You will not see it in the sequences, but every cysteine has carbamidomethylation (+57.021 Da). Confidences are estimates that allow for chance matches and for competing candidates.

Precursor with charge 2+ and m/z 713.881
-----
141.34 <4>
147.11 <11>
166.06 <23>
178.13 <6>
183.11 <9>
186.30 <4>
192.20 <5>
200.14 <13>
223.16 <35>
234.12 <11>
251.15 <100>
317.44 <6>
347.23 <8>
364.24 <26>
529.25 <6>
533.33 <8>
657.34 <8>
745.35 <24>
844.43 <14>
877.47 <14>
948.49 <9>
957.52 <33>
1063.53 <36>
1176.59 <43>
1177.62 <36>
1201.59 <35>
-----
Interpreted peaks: 147.11 = y1, 347.23 = y3, 533.33 = y5, 877.47 = y9, 948.49 = y10, 1063.53 = y11, 1176.59 = y12, 657.34 = y13(2+), 251.15 = b2, 364.24 = b3, 223.16 = a2
Proposed peptide: LHLDATAGDSVTVK [99%]
Matched intensity: 57% | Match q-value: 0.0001 | Source protein: FliG protein (fliG, Q6MIY0) | Location: 129-142 | Organism: Bdellovibrio bacteriovorus | Stretches of unproven order: T6-D9, S10-V11, T12-V13

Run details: Sample details: organism: Bdellovibrio bacteriovorus; material: cells; extract: whole cell extract; method: Q Exactive, HCD, 120 min gradient. Enzyme: trypsin. Precursors were fragmented using HCD.